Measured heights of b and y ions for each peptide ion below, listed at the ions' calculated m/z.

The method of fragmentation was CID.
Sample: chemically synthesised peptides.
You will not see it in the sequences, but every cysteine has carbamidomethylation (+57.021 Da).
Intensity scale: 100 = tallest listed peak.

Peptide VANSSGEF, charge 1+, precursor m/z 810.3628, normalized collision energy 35
285.156: 6.1% = b3; 372.188: 15.1% = b4; 439.182: 9.1% = y4; 459.220: 21.2% = b5; 516.241: 12.1% = b6
526.214: 21.2% = y5; 640.257: 54.5% = y6; 645.284: 100.0% = b7; 711.294: 6.1% = y7

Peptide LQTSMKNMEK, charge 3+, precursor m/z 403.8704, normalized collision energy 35
147.113: 2.0% = y1; 242.150: 18.0% = b2; 261.123: 2.0% = y4 2+; 276.155: 3.0% = y2; 325.171: 2.0% = y5 2+
343.198: 2.0% = b3; 390.691: 3.0% = y6 2+; 430.230: 2.0% = b4; 434.207: 7.0% = y7 2+; 467.728: 4.0% = b8 2+
484.731: 100.0% = y8 2+; 521.239: 5.0% = y4; 532.249: 6.0% = b9 2+; 548.760: 51.0% = y9 2+

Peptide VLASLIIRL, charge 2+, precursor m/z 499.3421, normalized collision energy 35
213.160: 35.0% = b2; 284.197: 12.0% = b3; 288.203: 24.0% = y2; 314.231: 1.0% = y5 2+; 357.747: 1.0% = y6 2+
371.229: 10.0% = b4; 393.266: 4.0% = y7 2+; 401.287: 38.0% = y3; 433.795: 100.0% = b8 2+; 449.808: 4.0% = y8 2+
484.313: 36.0% = b5; 514.371: 67.0% = y4; 597.397: 19.0% = b6; 627.455: 19.0% = y5; 710.481: 12.0% = b7
714.487: 30.0% = y6; 785.524: 95.0% = y7; 866.582: 14.0% = b8; 898.608: 3.0% = y8

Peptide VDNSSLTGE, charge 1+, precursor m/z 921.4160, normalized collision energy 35
306.130: 7.7% = y3; 416.178: 9.2% = b4; 419.214: 13.8% = y4; 503.210: 16.9% = b5; 506.246: 10.8% = y5
593.278: 23.1% = y6; 616.294: 67.7% = b6; 707.321: 30.8% = y7; 717.341: 100.0% = b7; 774.363: 50.8% = b8
822.348: 9.2% = y8

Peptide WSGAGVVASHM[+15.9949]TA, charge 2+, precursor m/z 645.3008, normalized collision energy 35
338.138: 5.1% = y3; 402.177: 2.5% = b4; 444.716: 1.3% = y9 2+; 459.199: 6.3% = b5; 475.197: 16.5% = y4
476.735: 6.3% = b10 2+; 508.745: 2.5% = y11 2+; 550.253: 7.6% = b11 2+; 552.261: 6.3% = y12 2+; 558.267: 40.5% = b6
562.229: 46.8% = y5; 600.777: 100.0% = b12 2+; 633.266: 57.0% = y6; 657.336: 21.5% = b7; 728.373: 27.9% = b8
732.334: 87.4% = y7; 815.405: 8.9% = b9; 831.403: 11.4% = y8; 888.424: 13.9% = y9; 952.464: 8.9% = b10
1099.499: 5.1% = b11; 1103.515: 2.5% = y12

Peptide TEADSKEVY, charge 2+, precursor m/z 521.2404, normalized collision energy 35
182.081: 31.0% = y1; 231.098: 45.0% = b2; 281.150: 5.0% = y2; 302.135: 7.0% = b3; 417.162: 21.0% = b4
430.703: 16.0% = b8 2+; 470.717: 1.0% = y8 2+; 504.194: 2.0% = b5; 538.287: 3.0% = y4; 625.319: 10.0% = y5
632.289: 2.0% = b6; 740.346: 17.0% = y6; 761.331: 11.0% = b7; 811.383: 100.0% = y7; 860.400: 86.0% = b8

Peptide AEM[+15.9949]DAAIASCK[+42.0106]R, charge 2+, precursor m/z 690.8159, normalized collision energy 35
345.224: 3.0% = y2; 348.122: 3.0% = b3; 388.708: 6.0% = y6 2+; 463.149: 5.0% = b4; 505.255: 17.0% = y3
517.258: 5.0% = y9 2+; 534.186: 12.0% = b5; 590.776: 13.0% = y10 2+; 592.287: 60.0% = y4; 603.760: 2.0% = b11 2+
605.224: 33.0% = b6; 655.297: 3.0% = y11 2+; 663.324: 100.0% = y5; 718.308: 31.0% = b7; 776.408: 50.0% = y6
789.345: 30.0% = b8; 847.445: 32.0% = y7; 876.377: 10.0% = b9; 918.483: 7.0% = y8; 1033.510: 7.0% = y9
1036.407: 2.0% = b10; 1180.545: 1.0% = y10; 1206.513: 5.0% = b11